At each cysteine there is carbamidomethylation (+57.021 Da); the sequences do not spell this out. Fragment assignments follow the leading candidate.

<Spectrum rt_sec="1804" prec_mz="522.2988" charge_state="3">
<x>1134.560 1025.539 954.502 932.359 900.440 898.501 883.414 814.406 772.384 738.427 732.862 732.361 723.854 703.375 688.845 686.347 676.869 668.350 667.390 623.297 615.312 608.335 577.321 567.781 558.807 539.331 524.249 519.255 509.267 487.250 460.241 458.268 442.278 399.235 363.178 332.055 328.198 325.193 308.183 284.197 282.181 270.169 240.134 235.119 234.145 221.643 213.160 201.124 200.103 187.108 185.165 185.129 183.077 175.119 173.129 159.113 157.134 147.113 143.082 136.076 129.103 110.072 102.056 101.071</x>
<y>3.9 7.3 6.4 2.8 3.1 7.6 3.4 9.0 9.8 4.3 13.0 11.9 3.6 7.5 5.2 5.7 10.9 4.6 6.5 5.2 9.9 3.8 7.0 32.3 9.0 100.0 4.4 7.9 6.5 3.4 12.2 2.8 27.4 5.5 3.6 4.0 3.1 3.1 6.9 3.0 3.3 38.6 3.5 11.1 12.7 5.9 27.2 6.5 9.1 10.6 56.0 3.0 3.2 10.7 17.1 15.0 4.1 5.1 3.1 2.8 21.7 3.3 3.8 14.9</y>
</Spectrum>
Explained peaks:
- 175.119: y1
- 442.278: y4
- 221.643: y4++
- 539.331: y5
- 270.169: y5++
- 667.390: y6
- 738.427: y7
- 954.502: y9
- 1025.539: y10
- 577.321: y11++
- 676.869: y13++
- 213.160: b2
- 284.197: b3
- 898.501: b9
- 328.198: y3-NH3
- 668.350: y13-NH3++
- 185.165: a2
- 157.134: int. LA-CO
- 185.129: int. LA
- 200.103: int. AQ
- 399.235: int. AQKA
- 101.071: Q immonium
- 102.056: E immonium
Possible identities:
  VLAQKASEAQPPVAR, 99%
Molecular formula: C68H117N21O21; Calculated monoisotopic mass: 1563.8733 Da; Mass error: +0.8 ppm; Share of listed intensity explained: 54%; Bonds covered: 10 of 14; Neutral mass: 1563.875 Da; Residues the ladder does not order: V1-L2, S7-E8, P12-A14

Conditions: This sample is of Homo sapiens origin. Sample details: strain: K562; material: nuclear fraction; extract: total protein; method: nanoLC-MS/MS Q Exactive Plus, data-dependent. enzyme=trypsin. Fragmentation used: HCD.